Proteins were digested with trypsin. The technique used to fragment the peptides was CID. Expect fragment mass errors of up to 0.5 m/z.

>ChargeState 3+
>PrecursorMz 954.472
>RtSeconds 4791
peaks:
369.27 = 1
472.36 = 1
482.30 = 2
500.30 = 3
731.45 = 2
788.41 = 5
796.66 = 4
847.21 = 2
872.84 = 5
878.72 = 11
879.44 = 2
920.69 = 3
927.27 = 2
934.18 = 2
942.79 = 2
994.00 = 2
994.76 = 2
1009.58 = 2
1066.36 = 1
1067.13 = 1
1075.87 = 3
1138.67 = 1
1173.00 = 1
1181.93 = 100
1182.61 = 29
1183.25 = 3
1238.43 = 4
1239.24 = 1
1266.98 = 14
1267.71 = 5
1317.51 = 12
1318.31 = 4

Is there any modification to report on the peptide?
Nope.

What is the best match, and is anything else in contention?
{"DLTGLPDYFFTPDKLEMFGDADLLK": "99%"}

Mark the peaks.
1181.93 is y20++; 1266.98 is y22++; 1317.51 is y23++; 878.72 is y23+++ or y8; 796.66 is y14++; 1238.43 is y21++; 500.30 is b5; 920.69 is y16++; 1075.87 is y18++; 1009.58 is y9; 847.21 is y15++; 731.45 is y7

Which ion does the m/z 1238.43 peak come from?
The m/z 1238.43 peak is y21++, meaning the last 21 residues (LPDYFFTPDKLEMFGDADLLK), charge 2+.

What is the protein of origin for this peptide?
Glycogen synthase (glgA, A0A1M5X2V7, Butyrivibrio fibrisolvens), residues 181 to 205.

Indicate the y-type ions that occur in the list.
y7, y9, y14, y15, y16, y18, y20, y21, y22 and y23.

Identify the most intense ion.
The peak at m/z 1181.93 is the ion y20++, which here means the last 20 residues (PDYFFTPDKLEMFGDADLLK), charge 2+.